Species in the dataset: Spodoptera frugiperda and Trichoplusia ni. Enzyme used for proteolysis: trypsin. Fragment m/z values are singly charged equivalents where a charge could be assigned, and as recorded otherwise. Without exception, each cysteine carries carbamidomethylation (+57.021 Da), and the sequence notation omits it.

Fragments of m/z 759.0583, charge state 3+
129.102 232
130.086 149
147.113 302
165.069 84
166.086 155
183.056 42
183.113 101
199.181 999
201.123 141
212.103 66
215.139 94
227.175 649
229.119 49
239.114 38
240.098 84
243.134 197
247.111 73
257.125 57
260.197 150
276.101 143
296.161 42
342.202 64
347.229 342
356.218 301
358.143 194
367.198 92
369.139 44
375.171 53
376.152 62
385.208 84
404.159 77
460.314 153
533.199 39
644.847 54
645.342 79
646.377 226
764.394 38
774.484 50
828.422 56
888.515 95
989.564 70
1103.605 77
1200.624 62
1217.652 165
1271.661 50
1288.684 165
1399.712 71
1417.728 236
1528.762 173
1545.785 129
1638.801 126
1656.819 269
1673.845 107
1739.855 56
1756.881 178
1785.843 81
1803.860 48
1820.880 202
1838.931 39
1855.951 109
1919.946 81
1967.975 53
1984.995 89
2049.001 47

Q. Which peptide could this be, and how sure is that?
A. ILEVM[Oxidation]QQEANNTNKGEISLK
Assignment confidence: 0.99

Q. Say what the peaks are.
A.
- 129.10: y(1)-18
- 130.09: y(1)-17
- 147.11: y(1)
- 183.11: internal IS-18
- 199.18: a(2)
- 201.12: internal IS
- 215.14: internal LE-28
- 227.18: b(2)
- 229.12: internal EV
- 243.13: internal LE
- 247.11: internal VM[Oxidation]
- 257.13: internal QQ
- 260.20: y(2)
- 276.10: internal M[Oxidation]Q
- 342.20: internal LEV
- 347.23: y(3)
- 356.22: b(3)
- 358.14: internal EVM[Oxidation]-18
- 375.17: internal VM[Oxidation]Q
- 376.15: internal EVM[Oxidation]
- 404.16: internal M[Oxidation]QQ
- 460.31: y(4)
- 533.20: internal M[Oxidation]QQE
- 644.85: y(12)^2+
- 646.38: y(6)
- 764.39: y(14)-18^2+
- 828.42: y(15)-18^2+
- 888.52: y(8)
- 989.56: y(9)
- 1103.61: y(10)
- 1200.62: y(11)-17
- 1217.65: y(11)
- 1271.66: y(12)-17
- 1288.68: y(12)
- 1399.71: y(13)-18
- 1417.73: y(13)
- 1528.76: y(14)-17
- 1545.79: y(14)
- 1656.82: y(15)-17
- 1673.85: y(15)
- 1756.88: y(16)-64
- 1803.86: y(16)-17
- 1820.88: y(16)
- 1855.95: y(17)-64
- 1919.95: y(17)
- 1985.00: y(18)-64
- 2049.00: y(18)

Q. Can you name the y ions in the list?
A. y1, y2, y3, y4, y6, y8, y9, y10, y11, y12, y13, y14, y15, y16, y17 and y18.

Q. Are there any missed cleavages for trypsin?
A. Missed sites: 1, after K14.

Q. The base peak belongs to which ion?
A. Ion a(2) is the peak at m/z 199.181: the first 2 residues (IL), charge 1+, minus CO.